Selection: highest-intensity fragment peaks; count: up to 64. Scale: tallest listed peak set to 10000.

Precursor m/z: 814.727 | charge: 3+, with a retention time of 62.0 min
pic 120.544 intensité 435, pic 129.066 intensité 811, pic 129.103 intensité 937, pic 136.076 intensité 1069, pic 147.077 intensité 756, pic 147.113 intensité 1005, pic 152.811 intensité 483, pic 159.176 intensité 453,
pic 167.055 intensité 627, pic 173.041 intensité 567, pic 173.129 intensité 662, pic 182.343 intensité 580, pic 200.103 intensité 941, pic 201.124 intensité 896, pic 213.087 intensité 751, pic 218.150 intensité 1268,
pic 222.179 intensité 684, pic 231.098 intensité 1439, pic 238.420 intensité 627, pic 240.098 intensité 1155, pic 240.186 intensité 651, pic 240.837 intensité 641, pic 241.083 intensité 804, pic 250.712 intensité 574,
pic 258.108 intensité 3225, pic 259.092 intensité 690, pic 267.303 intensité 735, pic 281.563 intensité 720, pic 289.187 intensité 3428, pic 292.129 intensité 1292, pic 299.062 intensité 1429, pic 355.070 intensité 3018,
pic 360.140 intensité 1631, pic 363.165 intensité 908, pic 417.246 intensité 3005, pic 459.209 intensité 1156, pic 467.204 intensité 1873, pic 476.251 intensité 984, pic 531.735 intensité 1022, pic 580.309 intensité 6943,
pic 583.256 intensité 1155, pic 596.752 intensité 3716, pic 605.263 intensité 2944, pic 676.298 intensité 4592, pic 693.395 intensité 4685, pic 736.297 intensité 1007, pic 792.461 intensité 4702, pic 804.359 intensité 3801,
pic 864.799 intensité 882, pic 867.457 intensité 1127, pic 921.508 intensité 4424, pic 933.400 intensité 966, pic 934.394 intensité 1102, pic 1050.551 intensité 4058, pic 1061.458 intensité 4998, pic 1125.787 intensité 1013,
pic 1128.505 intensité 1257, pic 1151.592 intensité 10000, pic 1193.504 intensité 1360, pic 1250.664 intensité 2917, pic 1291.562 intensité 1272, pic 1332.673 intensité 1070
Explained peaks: 147.113 (y(1)), 218.150 (y(2)), 289.187 (y(3)), 417.246 (y(4)), 580.309 (y(5)), 693.395 (y(6)), 792.461 (y(7)), 921.508 (y(8)), 1050.551 (y(9)), 1151.592 (y(10)), 1250.664 (y(11)), 605.263 (b(5)), 676.298 (b(6)), 804.359 (b(7)), 933.400 (b(8)), 467.204 (b(8)^2+), 1061.458 (b(9)), 596.752 (b(10)^2+), 1291.562 (b(11)), 129.103 (y(1)-H2O), 201.124 (y(2)-NH3), 1128.505 (b(10)-CH4SO), 200.103 (internal AQ), 213.087 (internal TE-H2O), 231.098 (internal TE), 240.098 (internal QE-H2O), 241.083 (internal EE-H2O), 258.108 (internal QE), 259.092 (internal EE), 292.129 (internal YQ), 360.140 (internal TEE), 363.165 (internal YQA), 459.209 (internal VTEE), 476.251 (internal LYQA), 136.076 (immonium Y)
Proposed peptide: KM[Oxidation]EEAAQEQMVTEEVLYQAAK [very high, 99%]
Mods: oxidation on M2; Formula: C103H168N26O38S2; Calculated monoisotopic mass: 2441.1454 Da; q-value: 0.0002; Protein match: peptidylprolyl isomerase (THSYN_23070, A0A2K8UH35); Position in protein: 88-108; Protein's organism: Candidatus Thiodictyon; Measured neutral mass: 2441.159 Da; Order not fixed by the main ion series: K1-A5

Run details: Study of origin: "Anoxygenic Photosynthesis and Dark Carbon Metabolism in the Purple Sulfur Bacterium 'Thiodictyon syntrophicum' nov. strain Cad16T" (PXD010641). Sample: Candidatus Thiodictyon syntrophicum str. Cad16. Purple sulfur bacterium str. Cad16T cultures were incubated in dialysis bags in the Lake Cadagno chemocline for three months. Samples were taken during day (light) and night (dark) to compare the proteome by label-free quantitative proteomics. Sample details: strain: Cad16T; genome: GCA_002813775.1; material: cells from in situ dialysis bag culture; medium: autotrophic Pfennig's medium II; setting: Lake Cadagno chemocline, in situ. The proteins were cleaved with trypsin. The instrument was Q Exactive, and the fragmentation method was HCD.